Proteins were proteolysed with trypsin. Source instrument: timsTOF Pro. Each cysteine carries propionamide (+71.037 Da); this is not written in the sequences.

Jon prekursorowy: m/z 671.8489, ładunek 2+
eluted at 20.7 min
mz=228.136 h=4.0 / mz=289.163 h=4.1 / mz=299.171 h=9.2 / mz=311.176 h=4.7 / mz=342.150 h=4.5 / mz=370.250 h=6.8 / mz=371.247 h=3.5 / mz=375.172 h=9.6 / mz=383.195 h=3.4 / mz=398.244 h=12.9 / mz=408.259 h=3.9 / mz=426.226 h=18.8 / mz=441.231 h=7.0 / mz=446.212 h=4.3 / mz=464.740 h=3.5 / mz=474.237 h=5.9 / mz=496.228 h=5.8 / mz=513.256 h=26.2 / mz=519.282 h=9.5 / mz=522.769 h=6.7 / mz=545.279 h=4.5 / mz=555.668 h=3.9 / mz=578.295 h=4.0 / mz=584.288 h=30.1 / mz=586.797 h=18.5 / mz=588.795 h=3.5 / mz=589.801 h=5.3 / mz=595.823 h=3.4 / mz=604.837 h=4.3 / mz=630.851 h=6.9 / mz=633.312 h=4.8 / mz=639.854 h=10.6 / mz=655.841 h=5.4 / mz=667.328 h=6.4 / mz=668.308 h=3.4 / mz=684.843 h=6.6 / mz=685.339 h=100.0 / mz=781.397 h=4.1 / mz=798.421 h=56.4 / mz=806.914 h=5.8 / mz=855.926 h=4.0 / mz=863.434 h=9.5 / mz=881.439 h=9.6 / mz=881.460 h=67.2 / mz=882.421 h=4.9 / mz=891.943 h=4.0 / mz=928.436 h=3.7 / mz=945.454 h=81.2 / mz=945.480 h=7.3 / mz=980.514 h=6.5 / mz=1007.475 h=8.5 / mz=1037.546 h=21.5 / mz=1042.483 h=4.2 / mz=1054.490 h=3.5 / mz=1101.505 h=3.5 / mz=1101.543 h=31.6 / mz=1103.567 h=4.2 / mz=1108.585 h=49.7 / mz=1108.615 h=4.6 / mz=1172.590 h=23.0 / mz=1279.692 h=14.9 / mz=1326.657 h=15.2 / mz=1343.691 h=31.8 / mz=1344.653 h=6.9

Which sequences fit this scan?
AVAGVM(+15.99)ITASHNR
Probability: 99%
Other possibilities: n/a

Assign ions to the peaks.
m/z 289.163: y2
m/z 426.226: y3
m/z 513.256: y4
m/z 584.288: y5
m/z 685.339: y6
m/z 798.421: y7
m/z 945.454: y8
m/z 522.769: y9²⁺
m/z 1101.543: y10
m/z 1172.590: y11
m/z 586.797: y11²⁺
m/z 299.171: b4
m/z 398.244: b5
m/z 545.279: b6
m/z 496.228: y4-NH3
m/z 667.328: y6-H2O
m/z 668.308: y6-NH3
m/z 781.397: y7-NH3
m/z 881.460: y8-CH4SO
m/z 928.436: y8-NH3
m/z 1037.546: y10-CH4SO
m/z 1108.585: y11-CH4SO
m/z 639.854: p-CH4SO²⁺
m/z 228.136: internal VAG
m/z 375.172: internal AGVM(+15.99)

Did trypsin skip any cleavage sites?
Missed cleavages: none.

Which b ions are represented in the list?
b4, b5 and b6.

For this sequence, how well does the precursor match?
Theory gives m/z 671.8484; the error is then +0.7 ppm.